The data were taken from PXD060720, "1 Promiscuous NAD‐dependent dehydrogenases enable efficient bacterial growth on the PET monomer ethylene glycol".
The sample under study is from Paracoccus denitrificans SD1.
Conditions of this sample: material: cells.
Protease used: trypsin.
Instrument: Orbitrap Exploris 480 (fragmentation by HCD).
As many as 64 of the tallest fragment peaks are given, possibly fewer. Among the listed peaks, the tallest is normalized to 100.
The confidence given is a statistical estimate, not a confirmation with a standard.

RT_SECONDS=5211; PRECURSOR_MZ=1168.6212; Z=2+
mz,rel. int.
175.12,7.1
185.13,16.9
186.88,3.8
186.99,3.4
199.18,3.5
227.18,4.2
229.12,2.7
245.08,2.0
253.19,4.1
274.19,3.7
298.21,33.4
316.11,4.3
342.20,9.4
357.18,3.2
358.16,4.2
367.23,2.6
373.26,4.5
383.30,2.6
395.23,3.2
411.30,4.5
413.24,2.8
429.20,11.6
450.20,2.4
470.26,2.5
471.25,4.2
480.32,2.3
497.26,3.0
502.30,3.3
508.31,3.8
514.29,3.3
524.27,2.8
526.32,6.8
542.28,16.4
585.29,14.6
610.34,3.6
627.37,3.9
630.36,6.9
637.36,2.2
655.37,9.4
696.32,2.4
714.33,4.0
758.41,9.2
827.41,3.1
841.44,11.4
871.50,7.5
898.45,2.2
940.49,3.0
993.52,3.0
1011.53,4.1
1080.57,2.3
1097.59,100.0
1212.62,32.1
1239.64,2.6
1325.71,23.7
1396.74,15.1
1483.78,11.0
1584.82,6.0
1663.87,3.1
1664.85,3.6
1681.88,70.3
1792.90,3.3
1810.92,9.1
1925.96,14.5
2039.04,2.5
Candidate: ALLLDEPTSALDPELQQEVVR (confidence 99%)
Mods: none
Monoisotopic mass: 2335.2271 Da
Bond coverage: 18 of 20
Taxon: Paracoccus denitrificans
Assigned peaks: 175.12 y1, 185.13 b2, 199.18 LL-CO internal, 227.18 LL internal, 229.12 LD internal, 245.08 DE internal, 274.19 y2, 298.21 b3, 342.20 LLD internal, 357.18 QEV internal, 358.16 LDE internal, 373.26 y3, 383.30 a4, 411.30 b4, 470.26 PTSAL internal, 471.25 LLDE internal, 502.30 y4, 508.31 b5-H2O, 526.32 b5, 585.29 PTSALD internal, 627.37 a6, 630.36 y5, 637.36 b6-H2O, 655.37 b6, 758.41 y6, 841.44 y15++, 871.50 y7, 940.49 b9, 993.52 b10-H2O, 1080.57 y9-NH3, 1097.59 y9, 1212.62 y10, 1239.64 b12, 1325.71 y11, 1396.74 y12, 1483.78 y13, 1584.82 y14, 1663.87 y15-H2O, 1664.85 y15-NH3, 1681.88 y15, 1792.90 y16-H2O, 1810.92 y16, 1925.96 y17, 2039.04 y18